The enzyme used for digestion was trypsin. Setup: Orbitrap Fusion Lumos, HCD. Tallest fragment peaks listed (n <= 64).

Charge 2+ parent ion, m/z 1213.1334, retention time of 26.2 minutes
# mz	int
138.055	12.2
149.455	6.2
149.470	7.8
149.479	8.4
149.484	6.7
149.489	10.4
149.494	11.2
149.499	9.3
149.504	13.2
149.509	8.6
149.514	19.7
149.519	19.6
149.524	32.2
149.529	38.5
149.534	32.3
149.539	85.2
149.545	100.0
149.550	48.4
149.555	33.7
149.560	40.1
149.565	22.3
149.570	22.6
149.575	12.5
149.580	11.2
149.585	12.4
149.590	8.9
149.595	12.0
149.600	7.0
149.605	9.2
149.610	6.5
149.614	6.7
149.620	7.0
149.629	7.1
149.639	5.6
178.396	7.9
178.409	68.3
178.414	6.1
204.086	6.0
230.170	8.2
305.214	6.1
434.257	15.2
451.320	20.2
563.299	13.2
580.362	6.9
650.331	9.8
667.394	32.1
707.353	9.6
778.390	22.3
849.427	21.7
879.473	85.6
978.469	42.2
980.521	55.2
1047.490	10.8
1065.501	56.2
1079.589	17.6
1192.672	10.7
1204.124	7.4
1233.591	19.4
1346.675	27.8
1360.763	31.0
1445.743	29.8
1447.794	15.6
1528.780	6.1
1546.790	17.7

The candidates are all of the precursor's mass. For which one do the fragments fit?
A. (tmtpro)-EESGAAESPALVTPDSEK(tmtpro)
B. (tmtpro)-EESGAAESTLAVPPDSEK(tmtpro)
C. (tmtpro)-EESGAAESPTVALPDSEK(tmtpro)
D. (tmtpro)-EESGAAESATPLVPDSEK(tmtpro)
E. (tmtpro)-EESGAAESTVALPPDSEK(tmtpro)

Which one? A, (tmtpro)-EESGAAESPALVTPDSEK(tmtpro).

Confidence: 99%
Assignments:
mz,ion
879.473,y5
1065.501,b8
980.521,y6
978.469,b7
667.394,y3
1360.763,y10
1445.743,b12
1346.675,b11
778.390,b5
849.427,b6
451.320,y1
1233.591,b10
1546.790,b13
1079.589,y7
1447.794,y11
434.257,b1
563.299,b2
1047.490,b8-H2O
1192.672,y8
650.331,b3
707.353,b4
1204.124,p-H2O++
580.362,y2
305.214,tag ion
1528.780,b13-H2O